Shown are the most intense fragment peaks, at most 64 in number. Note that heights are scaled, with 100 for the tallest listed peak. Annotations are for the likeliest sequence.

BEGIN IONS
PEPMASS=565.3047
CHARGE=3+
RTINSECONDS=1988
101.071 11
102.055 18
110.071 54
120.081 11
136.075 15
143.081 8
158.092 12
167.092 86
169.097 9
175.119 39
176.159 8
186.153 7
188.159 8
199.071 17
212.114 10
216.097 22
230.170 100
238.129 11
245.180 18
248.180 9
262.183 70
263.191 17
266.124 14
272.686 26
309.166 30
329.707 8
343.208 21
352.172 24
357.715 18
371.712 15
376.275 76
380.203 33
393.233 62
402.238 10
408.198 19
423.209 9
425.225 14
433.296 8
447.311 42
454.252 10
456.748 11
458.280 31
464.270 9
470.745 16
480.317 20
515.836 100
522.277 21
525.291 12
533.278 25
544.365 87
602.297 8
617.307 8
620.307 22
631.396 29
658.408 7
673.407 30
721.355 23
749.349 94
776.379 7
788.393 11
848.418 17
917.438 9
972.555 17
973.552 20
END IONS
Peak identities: 376.275 is y1 +K[+229.1629], 447.311 is y2 +A, 544.365 is y3 +P, 272.686 is y3^2, 631.396 is y4 +S, 533.278 is b3 +[+229.1629]-STD, 620.307 is b4 +S, 749.349 is b5 +E, 848.418 is b6 +V, 602.297 is b4-H2O, 917.438 is b7-H2O, 721.355 is a5, 101.071 is immonium Q, 102.055 is immonium E, 230.170 is intact tag
Proposed sequence: [+229.1629]-STDSEVSQSPAK[+229.1629] [0.99]
Mods: a TMT 6/10/11-plex tag on the N-terminus and a TMT 6/10/11-plex tag on K12
Molecular formula: C65[13C]8H122N16[15N]2O27
Bond coverage: 8 of 11
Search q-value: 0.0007
Source protein: CCR4-NOT transcription complex subunit 3 (Cnot3, Q8K0V4)
Position in protein: 291-302
Neutral mass: 1692.892 Da
Order not shown by the fragments: S1-D3, S7-Q8

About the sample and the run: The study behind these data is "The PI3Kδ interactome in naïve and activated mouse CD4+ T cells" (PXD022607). Biological source: Mus musculus. The sample: material: CD4+ T cell blasts; extract: streptavidin affinity purification; mixed: p110δ-AviTag vs control pull-down, unstimulated vs TCR-stimulated. The protease here was trypsin. Run on Q Exactive Plus, fragmented with HCD.